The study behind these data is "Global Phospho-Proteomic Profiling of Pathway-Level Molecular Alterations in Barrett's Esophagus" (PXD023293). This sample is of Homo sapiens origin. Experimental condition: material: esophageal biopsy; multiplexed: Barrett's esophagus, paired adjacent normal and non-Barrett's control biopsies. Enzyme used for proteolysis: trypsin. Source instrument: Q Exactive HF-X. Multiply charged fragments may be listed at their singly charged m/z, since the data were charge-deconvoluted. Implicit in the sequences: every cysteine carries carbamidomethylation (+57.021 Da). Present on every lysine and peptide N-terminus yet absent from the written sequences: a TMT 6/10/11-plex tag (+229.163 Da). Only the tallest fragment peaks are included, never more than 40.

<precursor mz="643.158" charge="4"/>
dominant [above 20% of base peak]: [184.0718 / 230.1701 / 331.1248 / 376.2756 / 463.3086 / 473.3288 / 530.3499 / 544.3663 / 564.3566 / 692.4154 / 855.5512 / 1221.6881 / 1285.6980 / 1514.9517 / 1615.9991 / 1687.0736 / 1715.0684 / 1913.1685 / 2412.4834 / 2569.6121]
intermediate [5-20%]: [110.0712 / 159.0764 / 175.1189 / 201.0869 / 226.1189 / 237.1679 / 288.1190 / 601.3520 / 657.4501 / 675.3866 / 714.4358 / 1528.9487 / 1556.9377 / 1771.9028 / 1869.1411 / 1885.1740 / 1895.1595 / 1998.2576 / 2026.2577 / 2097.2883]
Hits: {"LGSSKPKETVPTLAPK": "90%"}
Modified residues: only the fixed ones; Calculated mass: 2568.6026 Da; Source protein: PEST proteolytic signal-containing nuclear protein (PCNP, Q8WW12); Residues: 90-105; Measured neutral mass: 2568.603 Da; Order taken from the database: L1-E8, P11-T12
Ion assignments:
230.1701	whole tag
237.1679	y2++
376.2756	y1
473.3288	y2
544.3663	y3
657.4501	y4
855.5512	y6
1514.9517	b8
1615.9991	b9
1687.0736	a10
1715.0684	b10
1885.1740	a12
1895.1595	b12-H2O
1913.1685	b12
1998.2576	a13
2026.2577	b13
2097.2883	b14
2569.6121	prec